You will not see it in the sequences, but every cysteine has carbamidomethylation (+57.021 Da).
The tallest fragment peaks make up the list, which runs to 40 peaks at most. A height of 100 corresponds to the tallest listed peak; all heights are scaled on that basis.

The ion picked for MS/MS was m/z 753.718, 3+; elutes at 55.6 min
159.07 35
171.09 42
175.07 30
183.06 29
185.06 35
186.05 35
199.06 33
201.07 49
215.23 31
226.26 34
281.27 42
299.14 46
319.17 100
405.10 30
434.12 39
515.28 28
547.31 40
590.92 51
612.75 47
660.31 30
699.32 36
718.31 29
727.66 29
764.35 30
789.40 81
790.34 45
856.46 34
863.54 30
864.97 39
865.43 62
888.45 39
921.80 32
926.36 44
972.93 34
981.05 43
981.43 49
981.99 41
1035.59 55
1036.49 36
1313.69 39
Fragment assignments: 175.07: y1 | 319.17: y3 | 434.12: y4 | 547.31: y5 | 660.31: y6 | 789.40: y7 | 888.45: y8 | 1035.59: y9 | 1313.69: y11 | 981.43: y17 2+ | 299.14: b3 | 612.75: b11 2+ | 727.66: b13-NH3 2+ | 790.34: y7 M+1 | 1036.49: y9 M+1
Interpretation: KGLPPSHTQYDFVELLDGSR - very high
PTMs: none; Elemental formula: C101H155N27O32; Theoretical neutral mass: 2258.1331 Da; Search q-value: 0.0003; From protein: Teneurin-3 (TENM3, Q9P273); Protein's organism: Homo sapiens; Residues whose order the peaks leave open: K1-L3, P4-Q9, Y10-D11, G18-S19

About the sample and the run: The sample derives from Homo sapiens. Sample details: strain: U2OS; material: cell lysate immunoprecipitate; treatment: neocarzinostatin; time: 2 h; antibody: S2P-RNAPII; extract: immunoprecipitation, on-bead digestion. Protein cleavage by trypsin. Data were collected with HCD fragmentation on Orbitrap Fusion Lumos. MS2 resolution: low (0.5 m/z tolerance).